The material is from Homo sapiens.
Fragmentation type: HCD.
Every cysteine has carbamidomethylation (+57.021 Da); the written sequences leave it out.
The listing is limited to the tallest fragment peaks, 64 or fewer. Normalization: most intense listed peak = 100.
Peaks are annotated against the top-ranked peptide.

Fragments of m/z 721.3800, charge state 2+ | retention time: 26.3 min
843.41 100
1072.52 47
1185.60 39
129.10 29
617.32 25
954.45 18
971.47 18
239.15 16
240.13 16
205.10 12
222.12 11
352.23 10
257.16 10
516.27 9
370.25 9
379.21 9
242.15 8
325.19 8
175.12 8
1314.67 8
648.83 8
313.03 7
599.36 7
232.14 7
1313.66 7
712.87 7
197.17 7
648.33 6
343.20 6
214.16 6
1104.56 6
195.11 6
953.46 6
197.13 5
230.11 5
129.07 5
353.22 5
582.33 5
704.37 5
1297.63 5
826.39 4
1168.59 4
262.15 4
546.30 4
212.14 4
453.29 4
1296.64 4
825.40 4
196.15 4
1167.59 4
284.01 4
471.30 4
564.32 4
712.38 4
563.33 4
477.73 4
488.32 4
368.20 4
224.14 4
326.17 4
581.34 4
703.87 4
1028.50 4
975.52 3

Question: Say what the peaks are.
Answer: y1+ (175.12); internal FG (205.10); internal QL-CO (214.16); internal TQ (230.11); y2+ (232.14); b2-H2O+ (239.15); b2-NH3+ (240.13); internal QL (242.15); b2+ (257.16); internal QLT-H2O (325.19); internal QLT (343.20); b3-H2O+ (352.23); b3-NH3+ (353.22); b3+ (370.25); y3+ (379.21); y8-NH3++ (477.73); y4+ (516.27); b5-H2O+ (581.34); b5-NH3+ (582.33); b5+ (599.36); y5+ (617.32); y11-H2O++ (648.33); y11-NH3++ (648.83); precursor-H2O++ (712.38); precursor-NH3++ (712.87); y7-H2O+ (825.40); y7-NH3+ (826.39); y7+ (843.41); y8-H2O+ (953.46); y8-NH3+ (954.45); y8+ (971.47); y9+ (1072.52); y10-H2O+ (1167.59); y10-H2O+ isotope (1168.59); y10+ (1185.60); y11-NH3+ (1296.64); y11+ (1313.66)

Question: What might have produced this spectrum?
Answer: KQLTQPETHFGR (99%)

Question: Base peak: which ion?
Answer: The identity of the m/z 843.41 peak is y7+: the last 7 residues (PETHFGR), charge 1+.

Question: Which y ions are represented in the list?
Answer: y1, y2, y3, y4, y5, y7, y8, y9, y10 and y11.

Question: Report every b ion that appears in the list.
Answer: b2, b3 and b5.